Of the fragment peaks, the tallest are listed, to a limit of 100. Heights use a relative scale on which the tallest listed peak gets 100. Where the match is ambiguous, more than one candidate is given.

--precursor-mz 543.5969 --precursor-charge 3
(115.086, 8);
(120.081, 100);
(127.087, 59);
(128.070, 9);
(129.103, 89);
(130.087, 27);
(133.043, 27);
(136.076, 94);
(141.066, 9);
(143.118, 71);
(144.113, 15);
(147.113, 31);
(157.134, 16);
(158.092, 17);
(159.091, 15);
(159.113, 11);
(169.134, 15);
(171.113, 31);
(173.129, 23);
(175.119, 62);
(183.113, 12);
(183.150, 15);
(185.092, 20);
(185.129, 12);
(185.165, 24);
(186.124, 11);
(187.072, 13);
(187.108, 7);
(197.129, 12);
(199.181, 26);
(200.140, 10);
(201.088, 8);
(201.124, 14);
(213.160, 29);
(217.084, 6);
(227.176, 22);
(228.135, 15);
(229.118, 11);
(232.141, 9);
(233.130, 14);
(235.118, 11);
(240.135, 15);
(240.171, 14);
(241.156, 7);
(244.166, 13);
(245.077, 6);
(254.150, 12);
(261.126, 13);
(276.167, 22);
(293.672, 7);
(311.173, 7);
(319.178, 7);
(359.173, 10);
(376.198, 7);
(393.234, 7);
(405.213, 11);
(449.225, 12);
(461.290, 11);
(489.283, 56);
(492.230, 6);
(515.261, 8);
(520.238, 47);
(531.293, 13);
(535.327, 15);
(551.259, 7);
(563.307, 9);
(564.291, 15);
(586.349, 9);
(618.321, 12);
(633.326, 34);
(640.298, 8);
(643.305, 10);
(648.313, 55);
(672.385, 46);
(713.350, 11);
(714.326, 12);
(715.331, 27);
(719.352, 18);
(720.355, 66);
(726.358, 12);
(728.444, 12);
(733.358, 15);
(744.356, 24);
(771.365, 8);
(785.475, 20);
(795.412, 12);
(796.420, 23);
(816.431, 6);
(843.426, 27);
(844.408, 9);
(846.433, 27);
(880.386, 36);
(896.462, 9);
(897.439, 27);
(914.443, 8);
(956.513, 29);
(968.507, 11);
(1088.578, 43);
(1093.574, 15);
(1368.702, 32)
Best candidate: K(+43.01)FGIPYC(+57.02)SIDETR (55%); else (+43.01)-KFGIPYC(+57.02)SIDETR (15%); else something else (30%)
These differ only in where the modification sits.
Observed mass: 1627.769 Da
Fragment matches, taking the likeliest candidate: [(120.081, "immonium F"), (136.076, "immonium Y"), (720.355, "y6"), (175.119, "y1"), (489.283, "b4"), (520.238, "y4"), (880.386, "y7"), (633.326, "y5"), (133.043, "immonium C(cam)"), (276.167, "y2"), (158.092, "y1-NH3"), (144.113, "a1"), (405.213, "y3"), (461.290, "a4"), (359.173, "b3-NH3"), (319.178, "b2"), (293.672, "b5++"), (376.198, "b3")]

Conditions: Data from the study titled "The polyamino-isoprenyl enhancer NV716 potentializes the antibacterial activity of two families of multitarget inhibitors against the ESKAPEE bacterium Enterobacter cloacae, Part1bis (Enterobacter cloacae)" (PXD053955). organism=Enterobacter cloacae. Experimental condition: strain: ATCC 23355; material: cell lysate; extract: streptavidin enrichment of click-labelled proteins. Protease: trypsin. MS used: Q Exactive Plus. Fragment peaks have been charge-reduced to 1+ wherever their charge could be determined.